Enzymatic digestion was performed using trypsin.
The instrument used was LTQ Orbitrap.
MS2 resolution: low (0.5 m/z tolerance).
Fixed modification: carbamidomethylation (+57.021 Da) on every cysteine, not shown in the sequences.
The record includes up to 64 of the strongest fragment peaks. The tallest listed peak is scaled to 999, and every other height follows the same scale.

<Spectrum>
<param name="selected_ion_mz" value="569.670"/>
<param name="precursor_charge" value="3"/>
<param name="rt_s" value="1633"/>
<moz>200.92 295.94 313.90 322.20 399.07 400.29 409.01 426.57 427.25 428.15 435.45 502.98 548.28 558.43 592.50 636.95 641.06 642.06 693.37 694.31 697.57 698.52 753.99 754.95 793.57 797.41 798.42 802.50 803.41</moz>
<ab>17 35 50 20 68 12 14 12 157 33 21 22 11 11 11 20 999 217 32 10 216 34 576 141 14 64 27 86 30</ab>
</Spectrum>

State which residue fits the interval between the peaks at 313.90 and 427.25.
A difference of 113.35 is observed; it matches leucine or isoleucine (L/I), residue mass 113.08.

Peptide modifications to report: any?
No, none.

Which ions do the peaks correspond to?
m/z 435.45: y7++
m/z 641.06: y11++
m/z 697.57: y12++ +L
m/z 753.99: y13++ +L
m/z 502.98: y13+++
m/z 797.41: y14++ +S
m/z 313.90: b3 +LSL
m/z 427.25: b4 +L
m/z 295.94: b3-H2O
m/z 399.07: a4
m/z 428.15: b4 iso1

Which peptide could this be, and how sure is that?
LSLLPEIAAQFHVLR
Match probability: 0.99

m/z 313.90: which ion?
The annotation at m/z 313.90 is b3, which stands for the first 3 residues (LSL), charge 1+.

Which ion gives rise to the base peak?
m/z 641.06 is assigned as y11++, that is, the last 11 residues (PEIAAQFHVLR), charge 2+.

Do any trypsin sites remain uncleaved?
None were missed.